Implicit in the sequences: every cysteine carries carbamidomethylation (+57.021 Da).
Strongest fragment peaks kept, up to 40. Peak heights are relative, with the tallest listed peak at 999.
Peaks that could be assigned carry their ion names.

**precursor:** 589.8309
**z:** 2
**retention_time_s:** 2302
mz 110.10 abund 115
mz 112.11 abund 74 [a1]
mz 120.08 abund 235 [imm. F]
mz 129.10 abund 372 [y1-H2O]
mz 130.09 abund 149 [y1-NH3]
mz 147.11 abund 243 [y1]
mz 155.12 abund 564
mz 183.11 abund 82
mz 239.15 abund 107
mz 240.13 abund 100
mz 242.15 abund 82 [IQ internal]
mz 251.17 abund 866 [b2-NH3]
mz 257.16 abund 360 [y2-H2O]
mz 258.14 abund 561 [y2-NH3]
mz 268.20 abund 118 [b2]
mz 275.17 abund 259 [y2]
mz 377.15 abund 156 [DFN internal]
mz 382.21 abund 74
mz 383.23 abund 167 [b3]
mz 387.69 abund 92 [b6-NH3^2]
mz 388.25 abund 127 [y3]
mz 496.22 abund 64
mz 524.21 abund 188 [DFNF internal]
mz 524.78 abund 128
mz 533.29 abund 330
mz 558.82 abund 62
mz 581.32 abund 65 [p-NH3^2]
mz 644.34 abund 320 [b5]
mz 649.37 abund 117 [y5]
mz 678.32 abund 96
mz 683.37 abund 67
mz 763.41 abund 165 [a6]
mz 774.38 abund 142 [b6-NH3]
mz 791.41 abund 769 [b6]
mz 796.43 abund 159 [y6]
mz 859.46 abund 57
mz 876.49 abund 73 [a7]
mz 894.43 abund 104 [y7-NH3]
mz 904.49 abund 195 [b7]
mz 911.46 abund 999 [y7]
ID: [+26.0157]-LKDFNFIQK
Confidence: 0.85
Also possible: n/a
PTMs: an acetaldehyde adduct on the N-terminus
Bonds covered: 7 of 8
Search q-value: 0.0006
Measured neutral mass: 1177.647 Da
Residues the ladder does not order: L1-K2

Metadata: The origin of the sample is Flavobacterium johnsoniae UW101. Experimental condition: strain: UW101; extract: SDS-PAGE gel bands, trypsin digest. Enzyme: trypsin. The instrument in this experiment was Orbitrap Fusion Lumos.